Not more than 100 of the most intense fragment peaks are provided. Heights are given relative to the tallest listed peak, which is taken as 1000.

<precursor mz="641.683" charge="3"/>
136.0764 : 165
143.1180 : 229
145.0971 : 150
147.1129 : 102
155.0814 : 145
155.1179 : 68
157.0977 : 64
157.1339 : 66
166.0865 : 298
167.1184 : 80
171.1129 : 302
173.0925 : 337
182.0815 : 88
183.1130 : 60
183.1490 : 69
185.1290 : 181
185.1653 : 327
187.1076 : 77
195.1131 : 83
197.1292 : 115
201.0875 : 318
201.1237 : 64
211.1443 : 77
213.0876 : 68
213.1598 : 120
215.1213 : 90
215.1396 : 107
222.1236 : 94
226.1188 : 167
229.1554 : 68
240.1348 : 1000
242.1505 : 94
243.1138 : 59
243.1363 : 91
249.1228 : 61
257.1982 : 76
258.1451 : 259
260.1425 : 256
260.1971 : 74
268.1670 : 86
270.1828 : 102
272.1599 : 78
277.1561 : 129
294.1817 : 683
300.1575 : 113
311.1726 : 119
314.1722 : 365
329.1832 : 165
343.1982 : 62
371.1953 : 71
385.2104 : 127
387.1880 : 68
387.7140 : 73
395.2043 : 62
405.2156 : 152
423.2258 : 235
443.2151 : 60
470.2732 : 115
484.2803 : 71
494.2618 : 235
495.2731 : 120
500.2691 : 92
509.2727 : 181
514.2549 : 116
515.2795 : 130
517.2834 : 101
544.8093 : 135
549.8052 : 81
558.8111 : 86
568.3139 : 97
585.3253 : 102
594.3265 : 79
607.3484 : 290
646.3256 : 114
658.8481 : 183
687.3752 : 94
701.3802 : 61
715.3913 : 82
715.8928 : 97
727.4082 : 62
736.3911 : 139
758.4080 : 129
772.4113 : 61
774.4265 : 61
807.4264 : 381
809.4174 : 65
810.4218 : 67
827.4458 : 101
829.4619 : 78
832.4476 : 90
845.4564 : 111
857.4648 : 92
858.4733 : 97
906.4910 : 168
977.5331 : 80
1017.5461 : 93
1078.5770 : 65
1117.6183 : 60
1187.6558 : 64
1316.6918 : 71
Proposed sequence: MKKEEKATAVAELAEKF, 0.99
Modifications: none; Theoretical neutral mass: 1922.0183 Da; Bond coverage: 14 of 16; Source protein: Multifunctional fusion protein (rplJL, A0A0K2G9H7); Protein's organism: Nitrospira moscoviensis
Annotation:
166.0865: y1
242.1505: int AVA
243.1138: b2-NH3
260.1425: b2
272.1599: int TAV
277.1561: y2-NH3
294.1817: y2
300.1575: int VAE
311.1726: int EKA-H2O
314.1722: int AEL
329.1832: int EKA
343.1982: int ATAV
371.1953: int AVAE
385.2104: int AELA
387.1880: int KEE
387.7140: b6++
405.2156: y3-H2O
423.2258: y3
443.2151: int ELAE
494.2618: y4
500.2691: b9-H2O++
509.2727: b9++
517.2834: b4
549.8052: b10-H2O++
558.8111: b10++
585.3253: b11-H2O++
594.3265: b11++
607.3484: y5
646.3256: b5
658.8481: b12++
715.3913: b13++
715.8928: b13++ isotope
736.3911: y6
774.4265: b6
807.4264: y7
827.4458: b7-H2O
832.4476: y15++
845.4564: b7
906.4910: y8
977.5331: y9
1017.5461: b9
1078.5770: y10
1187.6558: b11
1316.6918: b12

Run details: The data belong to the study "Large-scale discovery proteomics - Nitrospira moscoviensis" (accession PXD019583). The sample originates from Nitrospira moscoviensis. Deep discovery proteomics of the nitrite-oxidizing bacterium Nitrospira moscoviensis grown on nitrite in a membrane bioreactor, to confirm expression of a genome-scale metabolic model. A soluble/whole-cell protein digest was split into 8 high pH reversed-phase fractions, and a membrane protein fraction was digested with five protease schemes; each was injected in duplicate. Experimental condition: strain: M-1; genome: NZ_CP011801.1; material: cells; medium: NOB mineral salts medium with nitrite; setting: membrane bioreactor, steady state; extract: membrane protein fraction (DDM solubilised). The protease used was chymotrypsin. Analysis was carried out on Q Exactive.